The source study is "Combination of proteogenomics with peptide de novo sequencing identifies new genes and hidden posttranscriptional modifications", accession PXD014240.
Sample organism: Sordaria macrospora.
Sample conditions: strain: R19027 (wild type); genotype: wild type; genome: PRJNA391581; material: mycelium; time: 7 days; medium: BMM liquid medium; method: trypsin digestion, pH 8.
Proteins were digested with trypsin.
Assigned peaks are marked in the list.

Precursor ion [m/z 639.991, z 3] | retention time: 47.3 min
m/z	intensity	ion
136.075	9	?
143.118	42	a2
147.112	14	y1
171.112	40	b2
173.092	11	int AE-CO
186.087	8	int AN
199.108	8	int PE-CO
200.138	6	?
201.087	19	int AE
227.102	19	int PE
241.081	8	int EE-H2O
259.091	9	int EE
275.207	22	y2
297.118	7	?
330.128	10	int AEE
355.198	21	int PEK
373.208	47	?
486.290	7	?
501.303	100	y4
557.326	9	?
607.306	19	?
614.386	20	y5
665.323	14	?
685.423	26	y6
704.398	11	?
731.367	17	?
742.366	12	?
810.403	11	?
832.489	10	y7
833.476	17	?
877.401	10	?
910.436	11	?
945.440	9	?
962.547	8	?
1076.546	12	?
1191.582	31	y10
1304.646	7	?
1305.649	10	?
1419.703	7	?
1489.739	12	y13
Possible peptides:
  VAEEANLDDEFALPEKK 90%
Monoisotopic mass: 1916.9367 Da | Intensity explained: 62%